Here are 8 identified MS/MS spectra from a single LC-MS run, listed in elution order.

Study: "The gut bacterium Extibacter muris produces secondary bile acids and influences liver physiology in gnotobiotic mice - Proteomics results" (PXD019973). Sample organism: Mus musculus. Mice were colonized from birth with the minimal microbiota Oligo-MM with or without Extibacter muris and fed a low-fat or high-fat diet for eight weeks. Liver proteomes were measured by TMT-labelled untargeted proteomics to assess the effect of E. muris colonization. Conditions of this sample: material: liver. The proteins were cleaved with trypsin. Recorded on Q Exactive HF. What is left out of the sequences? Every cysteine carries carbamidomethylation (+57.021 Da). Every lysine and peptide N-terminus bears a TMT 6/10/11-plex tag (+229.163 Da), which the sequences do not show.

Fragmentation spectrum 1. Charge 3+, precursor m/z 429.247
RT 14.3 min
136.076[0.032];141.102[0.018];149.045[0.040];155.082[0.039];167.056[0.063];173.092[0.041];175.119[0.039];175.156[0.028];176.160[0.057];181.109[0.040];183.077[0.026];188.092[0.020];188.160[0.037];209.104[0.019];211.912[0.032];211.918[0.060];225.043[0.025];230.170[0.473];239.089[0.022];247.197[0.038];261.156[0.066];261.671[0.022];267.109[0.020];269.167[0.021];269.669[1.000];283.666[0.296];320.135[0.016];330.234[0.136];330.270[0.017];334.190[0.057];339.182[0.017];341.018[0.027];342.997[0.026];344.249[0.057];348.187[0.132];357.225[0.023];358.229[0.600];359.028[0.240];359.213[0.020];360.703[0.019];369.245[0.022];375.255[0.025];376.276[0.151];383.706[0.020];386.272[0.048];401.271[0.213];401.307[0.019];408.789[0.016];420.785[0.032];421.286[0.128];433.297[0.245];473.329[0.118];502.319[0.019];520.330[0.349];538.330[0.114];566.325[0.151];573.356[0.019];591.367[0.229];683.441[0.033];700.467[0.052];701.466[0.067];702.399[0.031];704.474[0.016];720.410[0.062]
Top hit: QAHEASGK, almost certain
Calculated mass: 1284.7192 Da
Annotated peaks: 358.229 b_1, 230.170 intact tag, 520.330 y_3, 283.666 b_3^2+, 433.297 y_2, 591.367 y_4, 401.271 a_2, 566.325 b_3, 376.276 y_1, 330.234 a_1, 348.187 b_4^2+, 538.330 a_3, 720.410 y_5, 181.109 int AH-CO, 702.399 y_5-H2O, 267.109 int HE, 383.706 b_5^2+, 502.319 y_3-H2O, 573.356 y_4-H2O, 209.104 int AH, 339.182 b_4-H2O^2+

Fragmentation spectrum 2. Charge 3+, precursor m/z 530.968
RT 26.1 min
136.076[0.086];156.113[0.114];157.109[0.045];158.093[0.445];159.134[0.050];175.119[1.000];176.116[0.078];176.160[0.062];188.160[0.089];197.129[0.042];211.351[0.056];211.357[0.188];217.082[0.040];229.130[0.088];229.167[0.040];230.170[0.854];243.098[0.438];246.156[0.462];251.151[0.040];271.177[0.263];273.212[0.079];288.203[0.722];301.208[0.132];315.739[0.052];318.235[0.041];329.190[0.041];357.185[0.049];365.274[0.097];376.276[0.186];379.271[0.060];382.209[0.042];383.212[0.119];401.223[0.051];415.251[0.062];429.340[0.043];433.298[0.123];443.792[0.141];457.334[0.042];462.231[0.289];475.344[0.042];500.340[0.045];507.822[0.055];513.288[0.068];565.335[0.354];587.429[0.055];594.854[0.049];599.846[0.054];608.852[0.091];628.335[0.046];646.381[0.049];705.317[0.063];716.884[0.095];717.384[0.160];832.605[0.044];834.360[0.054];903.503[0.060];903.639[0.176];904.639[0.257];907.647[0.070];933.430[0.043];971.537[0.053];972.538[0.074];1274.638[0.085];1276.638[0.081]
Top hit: AKVEQDSEAR, almost certain
Calculated mass: 1589.8779 Da
Annotated peaks: 175.119 y_1, 230.170 intact tag, 246.156 y_2, 158.093 y_1-NH3, 565.335 b_6^2+, 462.231 y_4, 443.792 b_4^2+, 301.208 b_1, 608.852 b_7^2+, 229.130 y_2-NH3, 273.212 a_1, 705.317 y_6, 379.271 b_3^2+, 507.822 b_5^2+, 599.846 b_7-H2O^2+, 834.360 y_7, 357.185 y_3-H2O, 157.109 y_1-H2O, 933.430 y_8

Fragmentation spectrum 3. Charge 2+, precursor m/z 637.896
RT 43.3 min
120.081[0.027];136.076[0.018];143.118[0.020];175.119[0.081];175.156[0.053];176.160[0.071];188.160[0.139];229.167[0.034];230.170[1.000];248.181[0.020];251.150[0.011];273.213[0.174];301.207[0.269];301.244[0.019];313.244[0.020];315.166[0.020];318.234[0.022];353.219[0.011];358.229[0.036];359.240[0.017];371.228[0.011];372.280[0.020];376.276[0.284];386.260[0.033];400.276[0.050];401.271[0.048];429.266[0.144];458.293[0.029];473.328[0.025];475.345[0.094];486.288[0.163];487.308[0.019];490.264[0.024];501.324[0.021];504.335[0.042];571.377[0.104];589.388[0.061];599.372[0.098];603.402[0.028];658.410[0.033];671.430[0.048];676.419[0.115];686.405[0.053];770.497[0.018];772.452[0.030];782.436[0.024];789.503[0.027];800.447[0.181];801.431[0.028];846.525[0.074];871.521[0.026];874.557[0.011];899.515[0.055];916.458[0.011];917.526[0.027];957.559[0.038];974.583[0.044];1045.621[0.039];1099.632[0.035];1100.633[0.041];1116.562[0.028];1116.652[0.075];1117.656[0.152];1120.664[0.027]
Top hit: AQGLSNVK, almost certain
Calculated mass: 1273.7760 Da
Annotated peaks: 230.170 intact tag, 376.276 y_1, 301.207 b_1, 800.447 b_6, 273.213 a_1, 486.288 b_3, 429.266 b_2, 676.419 y_4, 571.377 y_3-H2O, 599.372 b_4, 475.345 y_2, 846.525 y_6, 589.388 y_3, 899.515 b_7, 686.405 b_5, 401.271 a_2, 974.583 y_7, 957.559 y_7-NH3, 658.410 y_4-H2O, 772.452 a_6, 458.293 a_3, 789.503 y_5, 871.521 a_7, 782.436 b_6-H2O, 315.166 int LSN

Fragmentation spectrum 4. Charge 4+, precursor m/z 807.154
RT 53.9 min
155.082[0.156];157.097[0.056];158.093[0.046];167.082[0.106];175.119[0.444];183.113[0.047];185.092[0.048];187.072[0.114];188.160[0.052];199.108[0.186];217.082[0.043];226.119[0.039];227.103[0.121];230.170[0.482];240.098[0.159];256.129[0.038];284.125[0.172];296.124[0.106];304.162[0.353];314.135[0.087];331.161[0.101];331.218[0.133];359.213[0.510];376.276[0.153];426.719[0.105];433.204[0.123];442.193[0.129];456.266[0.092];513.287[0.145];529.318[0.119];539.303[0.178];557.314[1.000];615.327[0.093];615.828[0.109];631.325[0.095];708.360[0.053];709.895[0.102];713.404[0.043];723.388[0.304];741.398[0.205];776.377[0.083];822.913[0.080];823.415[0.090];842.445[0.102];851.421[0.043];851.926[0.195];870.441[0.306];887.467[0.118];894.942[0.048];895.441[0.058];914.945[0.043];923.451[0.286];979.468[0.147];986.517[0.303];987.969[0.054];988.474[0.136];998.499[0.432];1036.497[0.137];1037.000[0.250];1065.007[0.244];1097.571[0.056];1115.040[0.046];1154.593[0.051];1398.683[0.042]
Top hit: EPTPSEQVGPEGSGSAAGESRPILTEEER, highly likely
Calculated mass: 3224.5636 Da
Annotated peaks: 557.314 b_3, 359.213 b_1, 230.170 intact tag, 175.119 y_1, 998.499 b_7, 304.162 y_2, 870.441 b_6, 723.388 b_5-H2O, 986.517 y_8, 923.451 y_18^2+, 1037.000 y_20^2+ isotope, 1065.007 y_21^2+, 741.398 b_5, 199.108 int PT, 539.303 b_3-H2O, 284.125 int GPE, 155.082 int GP, 979.468 y_19-NH3^2+, 1036.497 y_20^2+, 331.218 a_1, 442.193 int PSEQ, 433.204 y_3, 227.103 int PE, 529.318 a_3, 187.072 int EG, 615.828 y_10^2+ isotope, 296.124 int PSE-H2O, 167.082 int PS-H2O, 842.445 a_6, 615.327 y_10^2+, 456.266 b_2, 823.415 y_15^2+ isotope, 314.135 int PSE, 776.377 y_6, 822.913 y_15^2+, 895.441 y_17^2+ isotope, 157.097 int VG, 1097.571 b_8, 987.969 y_19^2+, 708.360 y_12^2+, 1154.593 b_9, 185.092 int PS, 894.942 y_17^2+, 158.093 y_1-NH3, 713.404 a_5, 851.421 y_16^2+, 914.945 y_18-NH3^2+, 217.082 int SE, 1398.683 y_12-NH3

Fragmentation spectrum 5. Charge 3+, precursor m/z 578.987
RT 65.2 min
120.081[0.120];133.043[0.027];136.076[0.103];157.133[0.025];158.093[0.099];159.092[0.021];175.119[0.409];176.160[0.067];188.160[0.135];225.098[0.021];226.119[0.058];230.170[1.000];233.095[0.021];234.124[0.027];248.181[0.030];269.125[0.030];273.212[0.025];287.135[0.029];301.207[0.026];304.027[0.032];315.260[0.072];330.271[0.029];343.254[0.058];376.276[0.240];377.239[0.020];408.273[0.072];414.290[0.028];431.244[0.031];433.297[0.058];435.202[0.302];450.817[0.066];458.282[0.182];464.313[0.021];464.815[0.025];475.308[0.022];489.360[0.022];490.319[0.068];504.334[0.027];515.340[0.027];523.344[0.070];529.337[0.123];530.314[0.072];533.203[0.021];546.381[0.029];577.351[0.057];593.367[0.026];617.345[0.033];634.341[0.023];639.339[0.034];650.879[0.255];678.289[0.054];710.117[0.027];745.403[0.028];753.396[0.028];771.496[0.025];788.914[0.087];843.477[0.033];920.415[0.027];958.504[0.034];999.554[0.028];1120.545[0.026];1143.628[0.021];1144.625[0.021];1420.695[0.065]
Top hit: IDKLEQDMER, almost certain
Calculated mass: 1733.9388 Da
Annotated peaks: 230.170 intact tag, 175.119 y_1, 435.202 y_3, 650.879 b_7^2+, 458.282 b_2, 529.337 b_5^2+, 158.093 y_1-NH3, 408.273 b_3^2+, 315.260 a_1, 343.254 b_1, 678.289 y_5, 639.339 y_8^2+, 287.135 y_2-NH3, 920.415 y_7, 593.367 b_6^2+, 464.815 b_4^2+, 533.203 y_4-NH3

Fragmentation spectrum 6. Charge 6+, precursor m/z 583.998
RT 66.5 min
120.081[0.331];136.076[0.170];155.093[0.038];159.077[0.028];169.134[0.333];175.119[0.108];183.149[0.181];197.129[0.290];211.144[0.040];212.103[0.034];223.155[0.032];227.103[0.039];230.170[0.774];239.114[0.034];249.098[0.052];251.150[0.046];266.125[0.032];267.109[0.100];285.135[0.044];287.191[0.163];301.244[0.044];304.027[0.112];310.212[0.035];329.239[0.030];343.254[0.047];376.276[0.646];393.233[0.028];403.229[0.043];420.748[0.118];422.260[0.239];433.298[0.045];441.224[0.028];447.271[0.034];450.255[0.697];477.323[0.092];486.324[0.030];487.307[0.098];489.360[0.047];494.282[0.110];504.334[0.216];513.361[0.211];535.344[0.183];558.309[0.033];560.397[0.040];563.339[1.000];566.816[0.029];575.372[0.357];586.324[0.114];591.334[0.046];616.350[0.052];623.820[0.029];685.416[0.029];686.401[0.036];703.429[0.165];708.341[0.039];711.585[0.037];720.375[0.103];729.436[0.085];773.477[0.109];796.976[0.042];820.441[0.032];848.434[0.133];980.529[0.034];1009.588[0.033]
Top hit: GYIPIPVIHEQNITRPAAQPSFHQAQK, highly likely
Calculated mass: 3497.9301 Da
Annotated peaks: 563.339 b_3, 230.170 intact tag, 450.255 b_2, 376.276 y_1, 575.372 y_3, 169.134 int PV-CO, 120.081 F immonium, 197.129 int PV, 422.260 a_2, 504.334 y_2, 535.344 a_3, 183.149 int IP-CO, 136.076 Y immonium, 703.429 y_4, 287.191 b_1, 420.748 y_5^2+, 586.324 y_8^2+, 494.282 y_6^2+, 773.477 b_5, 267.109 int HE, 487.307 y_2-NH3, 249.098 int HE-H2O, 251.150 int IH, 285.135 int FH, 211.144 int IP, 686.401 y_4-NH3, 310.212 int IPV, 447.271 int PVIH, 239.114 int HE-CO, 266.125 int HQ, 223.155 int IH-CO, 486.324 y_2-H2O, 685.416 y_4-H2O

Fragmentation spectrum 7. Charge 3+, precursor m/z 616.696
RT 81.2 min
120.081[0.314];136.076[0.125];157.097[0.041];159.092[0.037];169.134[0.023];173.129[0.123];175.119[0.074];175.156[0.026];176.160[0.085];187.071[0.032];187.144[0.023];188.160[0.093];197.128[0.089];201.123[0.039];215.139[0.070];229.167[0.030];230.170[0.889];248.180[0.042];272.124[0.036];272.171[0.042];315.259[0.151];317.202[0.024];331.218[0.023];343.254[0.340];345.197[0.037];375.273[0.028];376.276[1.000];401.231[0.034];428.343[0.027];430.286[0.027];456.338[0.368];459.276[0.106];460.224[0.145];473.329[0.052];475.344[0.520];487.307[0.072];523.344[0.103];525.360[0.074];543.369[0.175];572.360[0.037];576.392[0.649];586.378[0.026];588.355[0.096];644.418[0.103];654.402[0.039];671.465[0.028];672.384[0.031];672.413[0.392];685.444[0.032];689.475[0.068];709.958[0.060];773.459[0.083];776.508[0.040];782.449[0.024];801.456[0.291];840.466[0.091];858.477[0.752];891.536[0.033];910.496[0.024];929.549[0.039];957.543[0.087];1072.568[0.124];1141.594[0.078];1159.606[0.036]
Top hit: LISEEGVDSLTVK, almost certain
Calculated mass: 1847.0657 Da
Annotated peaks: 376.276 y_1, 230.170 intact tag, 858.477 b_6, 576.392 y_3, 475.344 y_2, 672.413 b_4, 456.338 b_2, 343.254 b_1, 801.456 b_5, 543.369 b_3, 315.259 a_1, 1072.568 b_8, 173.129 int IS-CO, 644.418 a_4, 840.466 b_6-H2O, 197.128 int LT-H2O, 957.543 b_7, 773.459 a_5, 1141.594 b_9-H2O, 525.360 b_3-H2O, 215.139 int LT, 689.475 y_4, 157.097 int GV, 776.508 y_5, 929.549 a_7, 654.402 b_4-H2O, 201.123 int IS, 272.124 int GVD, 1159.606 b_9, 891.536 y_6, 187.071 int EG, 671.465 y_4-H2O, 428.343 a_2, 187.144 int LT-CO

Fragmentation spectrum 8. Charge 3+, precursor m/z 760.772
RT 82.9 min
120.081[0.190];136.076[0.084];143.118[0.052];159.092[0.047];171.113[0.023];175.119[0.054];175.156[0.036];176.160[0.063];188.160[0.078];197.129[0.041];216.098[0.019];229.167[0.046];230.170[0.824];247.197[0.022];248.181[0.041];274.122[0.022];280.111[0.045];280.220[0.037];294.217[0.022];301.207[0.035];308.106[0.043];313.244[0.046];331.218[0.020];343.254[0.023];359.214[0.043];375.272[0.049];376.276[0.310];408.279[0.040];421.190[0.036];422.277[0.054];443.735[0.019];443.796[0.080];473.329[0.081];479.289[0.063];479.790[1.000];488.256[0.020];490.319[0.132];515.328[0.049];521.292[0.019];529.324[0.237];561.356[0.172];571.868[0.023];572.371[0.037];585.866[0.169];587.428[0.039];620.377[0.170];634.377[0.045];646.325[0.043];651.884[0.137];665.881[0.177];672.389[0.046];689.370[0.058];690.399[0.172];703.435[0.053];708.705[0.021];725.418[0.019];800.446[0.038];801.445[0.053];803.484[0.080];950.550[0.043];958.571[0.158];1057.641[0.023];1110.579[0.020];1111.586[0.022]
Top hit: KQQDVLCFLEANK, almost certain
Calculated mass: 2279.2916 Da
Annotated peaks: 479.790 b_4^2+, 230.170 intact tag, 376.276 y_1, 529.324 b_5^2+, 120.081 F immonium, 665.881 b_7^2+, 561.356 y_3, 690.399 y_4, 585.866 b_6^2+, 958.571 b_4, 490.319 y_2, 803.484 y_5, 422.277 b_3^2+, 672.389 y_4-H2O, 280.111 int CF-CO, 950.550 y_6, 308.106 int CF, 587.428 b_1, 421.190 int LCF, 1057.641 b_5, 294.217 b_1^2+, 274.122 int LC, 1111.586 y_7 isotope, 1110.579 y_7